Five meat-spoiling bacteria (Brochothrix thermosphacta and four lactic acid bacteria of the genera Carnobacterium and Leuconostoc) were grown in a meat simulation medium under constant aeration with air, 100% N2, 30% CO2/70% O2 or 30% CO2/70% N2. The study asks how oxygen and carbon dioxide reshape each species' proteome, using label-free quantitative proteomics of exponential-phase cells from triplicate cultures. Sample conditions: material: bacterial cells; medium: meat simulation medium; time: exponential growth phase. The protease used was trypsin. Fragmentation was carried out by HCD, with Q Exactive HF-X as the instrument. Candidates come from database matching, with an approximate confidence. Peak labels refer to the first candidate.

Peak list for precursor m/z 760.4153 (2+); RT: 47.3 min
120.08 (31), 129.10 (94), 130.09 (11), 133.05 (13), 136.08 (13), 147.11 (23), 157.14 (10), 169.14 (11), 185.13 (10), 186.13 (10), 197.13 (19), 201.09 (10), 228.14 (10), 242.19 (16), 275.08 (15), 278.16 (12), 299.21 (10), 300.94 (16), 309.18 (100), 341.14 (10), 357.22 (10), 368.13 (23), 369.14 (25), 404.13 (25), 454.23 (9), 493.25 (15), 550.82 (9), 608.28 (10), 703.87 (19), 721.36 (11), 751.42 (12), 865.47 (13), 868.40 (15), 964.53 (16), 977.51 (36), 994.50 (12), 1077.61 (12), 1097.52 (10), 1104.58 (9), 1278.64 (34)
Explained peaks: 147.11 is y1; 278.16 is y2; 977.51 is y9; 1278.64 is y12; 703.87 is y13^2; 242.19 is b2; 357.22 is b3; 129.10 is y1-H2O; 130.09 is y1-NH3
Sequence: LKDSVGEVEATLMK
How sure: fairly high
Alternative assignments: none in contention
PTMs: none
Theoretical neutral mass: 1518.7963 Da
Precursor mass error: +13.0 ppm
Backbone bonds with an ion: 6 of 13
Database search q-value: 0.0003
Neutral mass: 1518.816 Da
Order taken from the database: S4-V5, G6-L12